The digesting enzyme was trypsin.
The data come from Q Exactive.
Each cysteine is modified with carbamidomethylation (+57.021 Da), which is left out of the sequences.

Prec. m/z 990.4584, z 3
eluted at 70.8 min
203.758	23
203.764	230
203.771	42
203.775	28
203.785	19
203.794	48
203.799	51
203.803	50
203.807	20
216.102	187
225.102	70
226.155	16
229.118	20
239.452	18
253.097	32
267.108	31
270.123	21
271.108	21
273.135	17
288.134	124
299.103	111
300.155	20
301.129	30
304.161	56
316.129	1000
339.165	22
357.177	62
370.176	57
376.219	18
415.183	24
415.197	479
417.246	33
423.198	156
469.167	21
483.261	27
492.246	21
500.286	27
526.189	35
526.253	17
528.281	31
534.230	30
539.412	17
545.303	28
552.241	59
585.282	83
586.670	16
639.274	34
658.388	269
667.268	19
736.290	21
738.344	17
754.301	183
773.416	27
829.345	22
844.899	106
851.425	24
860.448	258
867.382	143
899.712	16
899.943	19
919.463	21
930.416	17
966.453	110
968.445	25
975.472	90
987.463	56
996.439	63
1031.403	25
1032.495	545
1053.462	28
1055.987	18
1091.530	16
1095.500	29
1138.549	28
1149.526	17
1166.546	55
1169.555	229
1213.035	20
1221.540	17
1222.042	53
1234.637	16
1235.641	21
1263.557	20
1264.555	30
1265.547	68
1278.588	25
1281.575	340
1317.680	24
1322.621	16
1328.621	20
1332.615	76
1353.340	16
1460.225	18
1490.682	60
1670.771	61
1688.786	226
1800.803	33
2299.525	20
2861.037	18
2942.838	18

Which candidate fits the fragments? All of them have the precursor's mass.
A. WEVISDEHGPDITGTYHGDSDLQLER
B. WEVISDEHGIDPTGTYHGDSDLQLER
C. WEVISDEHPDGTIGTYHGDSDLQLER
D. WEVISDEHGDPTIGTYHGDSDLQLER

Option B. b and y ions matched to peaks: 23 for A, 26 for B, 22 for C and 23 for D.

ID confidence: secure, 99%
Peak annotations:
229.118: EV internal
267.108: EH internal
273.135: YH-CO internal
288.134: a2+
301.129: YH internal
304.161: y2+
316.129: b2+
357.177: DLQ internal
415.197: b3+
417.246: y3+
423.198: HGID internal
469.167: SDEH internal
500.286: a4+
528.281: b4+
545.303: y4+
585.282: y10++
658.388: y5+
773.416: y6+
844.899: y15++
860.448: y7+
968.445: a8+
975.472: y8+
987.463: y18++
996.439: b8+
1032.495: y9+
1053.462: b9+
1055.987: y19++
1138.549: a10+
1166.546: b10+
1169.555: y10+
1213.035: b22++
1221.540: y22++
1263.557: b11-H2O+
1264.555: b11-H2O+ isotope
1281.575: b11+
1332.615: y11+
1490.682: y13+
1670.771: y15-H2O+
1688.786: y15+
1800.803: b16+